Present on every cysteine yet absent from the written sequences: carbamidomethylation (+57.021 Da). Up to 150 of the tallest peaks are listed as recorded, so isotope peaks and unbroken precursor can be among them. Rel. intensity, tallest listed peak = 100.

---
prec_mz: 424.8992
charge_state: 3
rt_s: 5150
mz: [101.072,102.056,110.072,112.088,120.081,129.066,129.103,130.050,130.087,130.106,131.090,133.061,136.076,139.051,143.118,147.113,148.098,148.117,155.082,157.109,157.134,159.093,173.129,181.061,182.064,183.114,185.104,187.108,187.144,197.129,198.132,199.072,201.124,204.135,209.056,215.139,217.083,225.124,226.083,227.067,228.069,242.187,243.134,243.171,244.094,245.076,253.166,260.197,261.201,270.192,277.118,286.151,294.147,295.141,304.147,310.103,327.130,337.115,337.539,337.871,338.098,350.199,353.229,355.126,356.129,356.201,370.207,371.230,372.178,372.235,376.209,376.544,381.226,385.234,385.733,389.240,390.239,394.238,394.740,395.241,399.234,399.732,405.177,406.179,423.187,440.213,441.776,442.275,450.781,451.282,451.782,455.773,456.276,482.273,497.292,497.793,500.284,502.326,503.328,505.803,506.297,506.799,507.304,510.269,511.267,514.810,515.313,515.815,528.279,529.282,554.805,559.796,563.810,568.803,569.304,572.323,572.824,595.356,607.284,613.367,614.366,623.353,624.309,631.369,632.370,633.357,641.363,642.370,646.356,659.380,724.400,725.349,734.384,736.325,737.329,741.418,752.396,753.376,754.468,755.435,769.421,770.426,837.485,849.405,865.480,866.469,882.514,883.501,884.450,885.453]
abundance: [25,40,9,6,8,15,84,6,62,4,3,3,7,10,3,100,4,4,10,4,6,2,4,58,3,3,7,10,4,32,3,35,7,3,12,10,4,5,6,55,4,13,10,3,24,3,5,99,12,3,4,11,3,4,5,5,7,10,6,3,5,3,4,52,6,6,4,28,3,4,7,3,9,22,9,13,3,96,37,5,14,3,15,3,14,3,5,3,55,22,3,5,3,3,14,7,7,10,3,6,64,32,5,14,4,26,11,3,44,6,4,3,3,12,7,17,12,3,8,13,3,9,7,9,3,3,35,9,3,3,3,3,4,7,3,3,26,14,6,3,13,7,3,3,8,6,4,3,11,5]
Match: EDQIRELELK (very strong, 99%)
Mods: none; Monoisotopic mass: 1271.6721 Da; Share of listed intensity explained: 64%; Backbone bonds with an ion: 9 of 9; Observed mass: 1271.676 Da; Order taken from the database: none
Fragment assignments: 101.072: Q immonium, 102.056: a1, 112.088: R-NH3 immonium, 129.103: y1-H2O, 130.087: y1-NH3, 130.106: y1-H2O M+1, 131.090: y1-NH3 M+1, 147.113: y1, 148.117: y1 M+1, 215.139: int(EL-CO), 217.083: a2, 225.124: int(EL-H2O), 227.067: b2-H2O, 228.069: b2-H2O M+1, 242.187: y2-H2O, 243.134: int(EL), 243.171: y2-NH3, 244.094: int(DQ), 245.076: b2, 260.197: y2, 261.201: y2 M+1, 270.192: int(IR), 286.151: int(RE), 355.126: b3-H2O, 356.129: b3-H2O M+1, 371.230: y3-H2O, 372.178: int(ELE), 372.235: y3-H2O M+1, 381.226: int(IRE-H2O), 385.234: y6-H2O^2, 385.733: y6-H2O^2 M+1, 389.240: y3, 394.238: y6^2, 394.740: y6^2 M+1, 395.241: y6^2 M+2, 399.234: int(IRE), 441.776: y7-H2O^2, 442.275: y7-H2O^2 M+1, 450.781: y7^2, 451.282: y7^2 M+1, 451.782: y7^2 M+2, 502.326: y4, 503.328: y4 M+1, 505.803: y8-H2O^2, 506.297: y8-NH3^2, 506.799: y8-NH3^2 M+1, 507.304: y8-NH3^2 M+2, 514.810: y8^2, 515.313: y8^2 M+1, 515.815: y8^2 M+2, 528.279: int(RELE), 529.282: int(RELE) M+1, 563.810: y9-NH3^2, 572.323: y9^2, 572.824: y9^2 M+1, 624.309: b5-H2O, 631.369: y5, 632.370: y5 M+1, 884.450: b7, 885.453: b7 M+1

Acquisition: Sample source (organism): Homo sapiens. Sample details: material: colorectal tissue, microdissected cells (FFPE); clinical group: adenoma. The protease used was trypsin. The method of fragmentation was HCD.